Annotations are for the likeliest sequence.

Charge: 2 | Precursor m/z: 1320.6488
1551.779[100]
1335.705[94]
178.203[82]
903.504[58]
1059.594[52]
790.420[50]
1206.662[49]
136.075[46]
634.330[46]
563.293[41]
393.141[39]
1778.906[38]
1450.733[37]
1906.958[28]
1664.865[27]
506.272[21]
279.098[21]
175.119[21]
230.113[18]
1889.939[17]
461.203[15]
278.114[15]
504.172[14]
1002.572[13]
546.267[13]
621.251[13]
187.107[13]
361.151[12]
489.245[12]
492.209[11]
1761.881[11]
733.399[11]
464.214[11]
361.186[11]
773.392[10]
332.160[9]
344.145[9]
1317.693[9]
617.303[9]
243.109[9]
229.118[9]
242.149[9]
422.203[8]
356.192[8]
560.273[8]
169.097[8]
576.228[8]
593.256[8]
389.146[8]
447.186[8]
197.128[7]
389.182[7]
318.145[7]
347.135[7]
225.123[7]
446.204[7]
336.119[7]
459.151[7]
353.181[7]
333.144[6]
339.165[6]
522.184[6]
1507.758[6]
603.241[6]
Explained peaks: [(175.119, "y1"), (506.272, "y4"), (563.293, "y5"), (634.330, "y6"), (733.399, "y7"), (790.420, "y8"), (903.504, "y9"), (1002.572, "y10"), (1059.594, "y11"), (1206.662, "y12"), (1335.705, "y13"), (1450.733, "y14"), (1551.779, "y15"), (1664.865, "y16"), (1778.906, "y17"), (1906.958, "y18"), (278.114, "b3"), (393.141, "b4"), (492.209, "b5"), (621.251, "b6"), (489.245, "y4-NH3"), (546.267, "y5-NH3"), (617.303, "y6-NH3"), (773.392, "y8-NH3"), (1317.693, "y13-H2O"), (1761.881, "y17-NH3"), (1889.939, "y18-NH3"), (603.241, "b6-H2O"), (464.214, "a5"), (593.256, "a6"), (229.118, "int(VE)"), (242.149, "int(IQ)"), (243.109, "int(QN)"), (279.098, "int(YD)"), (318.145, "int(GPY)"), (332.160, "int(PYA)"), (336.119, "int(GYD)"), (344.145, "int(DVE)"), (356.192, "int(IQN)"), (389.182, "int(AGPY)"), (136.075, "imm(Y)")]
Proposed sequence: GGYDVEIQNITDEFGVLGVAGPYAR - 99%
PTMs: none
Molecular formula: C118H178N30O39
Precursor mass error: -1.4 ppm
Intensity explained: 78%

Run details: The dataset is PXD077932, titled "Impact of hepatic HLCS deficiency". Sample source (organism): Mus musculus. For digestion, trypsin was used. Mass spectrometer: Orbitrap Fusion Lumos. Fragmentation method: HCD.